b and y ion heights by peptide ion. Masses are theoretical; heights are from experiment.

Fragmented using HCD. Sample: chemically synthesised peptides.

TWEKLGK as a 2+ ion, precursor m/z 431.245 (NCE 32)
147.113: 106 <y1>
204.134: 141 <y2>
288.134: 307 <b2>
317.218: 239 <y3>
380.721: 237 <y6(2+)>
417.177: 36 <b3>
445.313: 197 <y4>
545.272: 10 <b4>
574.356: 999 <y5>
658.356: 30 <b5>
715.377: 20 <b6>
760.435: 213 <y6>

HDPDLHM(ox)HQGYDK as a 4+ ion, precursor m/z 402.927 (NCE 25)
147.113: 166 <y1>
253.093: 984 <b2>
262.140: 146 <y2>
305.645: 95 <y5(2+)>
333.808: 59 <b8(3+)>
344.484: 150 <y8(3+)>
350.146: 23 <b3>
358.162: 94 <b6(2+)>
374.175: 76 <y6(2+)>
376.494: 210 <b9(3+)>
382.178: 821 <y9(3+)>
395.502: 46 <b10(3+)>
425.203: 55 <y3>
431.679: 55 <b7(2+)>
447.692: 171 <y7(2+)>
452.872: 333 <y11(3+)>
465.173: 999 <b4>
482.225: 327 <y4>
488.198: 156 <b12(3+)>
491.214: 42 <y12(3+)>
500.209: 252 <b8(2+)>
516.222: 237 <y8(2+)>
572.764: 26 <y9(2+)>
578.257: 102 <b5>
592.749: 23 <b10(2+)>
610.283: 108 <y5>
715.316: 23 <b6>
747.342: 57 <y6>
862.351: 47 <b7>

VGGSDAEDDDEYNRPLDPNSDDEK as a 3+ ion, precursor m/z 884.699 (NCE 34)
147.113: 141 <y1>
157.097: 226 <b2>
214.119: 113 <b3>
276.155: 257 <y2>
301.151: 30 <b4>
391.182: 133 <y3>
416.178: 48 <b5>
506.209: 97 <y4>
593.241: 137 <y5>
700.326: 35 <y12(2+)>
707.284: 31 <y6>
781.858: 29 <y13(2+)>
804.337: 999 <y7>
846.379: 75 <y14(2+)>
903.892: 56 <y15(2+)>
919.364: 62 <y8>
961.406: 38 <y16(2+)>
1018.919: 79 <y17(2+)>
1083.441: 94 <y18(2+)>
1118.959: 49 <y19(2+)>
1129.501: 80 <y10>
1248.500: 33 <y22(2+)>

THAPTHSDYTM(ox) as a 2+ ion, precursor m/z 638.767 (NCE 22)
166.053: 718 <y1>
239.114: 991 <b2>
267.101: 480 <y2>
310.151: 402 <b3>
556.244: 359 <b10(2+)>
967.383: 752 <y8>
1038.420: 999 <y9>
1111.480: 483 <b10>

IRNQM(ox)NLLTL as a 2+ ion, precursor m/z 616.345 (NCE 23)
233.150: 385 <y2>
346.234: 77 <y3>
387.190: 999 <b6(2+)>
443.732: 232 <b7(2+)>
500.274: 801 <b8(2+)>
550.798: 319 <b9(2+)>
773.372: 68 <b6>
886.456: 303 <b7>
999.540: 589 <b8>

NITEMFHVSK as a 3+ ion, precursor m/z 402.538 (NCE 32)
147.113: 357 <y1>
228.134: 205 <b2>
234.145: 746 <y2>
235.640: 197 <y4(2+)>
309.174: 282 <y5(2+)>
329.182: 21 <b3>
333.213: 616 <y3>
374.694: 368 <y6(2+)>
439.215: 108 <y7(2+)>
470.272: 685 <y4>
489.739: 209 <y8(2+)>
617.341: 699 <y5>
748.381: 999 <y6>
877.424: 211 <y7>
978.471: 67 <y8>

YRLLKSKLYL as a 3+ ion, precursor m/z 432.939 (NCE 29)
132.102: 591 <y1>
217.132: 20 <b3(2+)>
295.165: 260 <y2>
320.172: 260 <b2>
337.721: 28 <b5(2+)>
376.239: 45 <y6(2+)>
381.237: 37 <b6(2+)>
408.249: 33 <y3>
445.285: 311 <b7(2+)>
501.827: 625 <b8(2+)>
536.344: 81 <y4>
546.340: 828 <b4>
567.374: 23 <y9(2+)>
583.358: 999 <b9(2+)>
623.376: 465 <y5>
674.435: 186 <b5>
751.471: 199 <y6>
761.467: 56 <b6>
889.562: 91 <b7>
1002.646: 23 <b8>

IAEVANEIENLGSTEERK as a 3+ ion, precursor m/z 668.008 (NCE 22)
147.113: 13 <y1>
185.128: 407 <b2>
303.214: 11 <y2>
314.171: 218 <b3>
413.239: 107 <b4>
484.277: 47 <b5>
517.267: 19 <y9(2+)>
561.299: 15 <y4>
581.789: 54 <y10(2+)>
638.331: 80 <y11(2+)>
662.347: 194 <y5>
702.852: 49 <y12(2+)>
727.362: 14 <b7>
759.873: 276 <y13(2+)>
795.392: 658 <y14(2+)>
806.400: 24 <y7>
844.926: 371 <y15(2+)>
909.447: 999 <y16(2+)>
944.966: 402 <y17(2+)>

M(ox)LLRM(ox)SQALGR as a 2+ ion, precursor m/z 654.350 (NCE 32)
175.119: 999 <y1>
232.140: 141 <y2>
261.127: 165 <b2>
374.211: 116 <b3>
544.320: 178 <y5>
631.352: 432 <y6>
778.388: 137 <y7>

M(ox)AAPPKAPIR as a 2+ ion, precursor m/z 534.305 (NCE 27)
175.119: 64 <y1>
219.080: 467 <b2>
290.117: 428 <b3>
341.224: 25 <y6(2+)>
385.256: 46 <y3>
387.170: 14 <b4>
389.750: 683 <y7(2+)>
425.269: 178 <y8(2+)>
456.293: 34 <y4>
460.787: 9 <y9(2+)>
584.388: 14 <y5>
681.441: 133 <y6>
683.354: 15 <b7>
778.493: 999 <y7>
849.531: 104 <y8>
893.491: 24 <b9>
920.568: 26 <y9>

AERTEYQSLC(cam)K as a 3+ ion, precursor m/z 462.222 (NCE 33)
147.113: 348 <y1>
201.087: 72 <b2>
294.143: 100 <b5(2+)>
307.143: 660 <y2>
318.163: 22 <y5(2+)>
357.188: 93 <b3>
375.674: 81 <b6(2+)>
399.694: 24 <y6(2+)>
420.228: 231 <y3>
458.236: 121 <b4>
507.260: 848 <y4>
587.278: 999 <b5>
592.790: 100 <y9(2+)>
635.318: 206 <y5>
657.311: 95 <y10(2+)>
750.342: 348 <b6>
798.381: 53 <y6>
878.400: 45 <b7>